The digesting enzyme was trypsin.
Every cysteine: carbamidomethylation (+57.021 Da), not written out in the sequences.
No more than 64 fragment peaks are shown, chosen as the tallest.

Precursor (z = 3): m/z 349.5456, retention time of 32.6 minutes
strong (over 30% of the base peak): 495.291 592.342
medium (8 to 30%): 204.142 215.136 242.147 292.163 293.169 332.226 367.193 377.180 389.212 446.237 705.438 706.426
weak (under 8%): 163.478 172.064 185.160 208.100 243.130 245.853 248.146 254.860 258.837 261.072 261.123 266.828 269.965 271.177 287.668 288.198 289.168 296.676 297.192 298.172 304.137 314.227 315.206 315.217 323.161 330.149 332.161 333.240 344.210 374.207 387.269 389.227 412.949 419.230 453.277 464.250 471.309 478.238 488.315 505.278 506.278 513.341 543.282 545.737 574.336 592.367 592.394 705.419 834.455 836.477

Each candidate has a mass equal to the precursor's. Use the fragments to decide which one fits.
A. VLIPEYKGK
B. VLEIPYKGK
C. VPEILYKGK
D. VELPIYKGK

B
The matched b and y ions number 4 for A, 7 for B, 3 for C and 4 for D.

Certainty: 99%
Fragment annotation:
ion	m/z
y3	332.226
y4	495.291
y4++	248.146
y5	592.342
y5++	296.676
y6	705.438
y7	834.455
y3-NH3	315.206
internal-IPY	374.207
internal-PYKG	446.237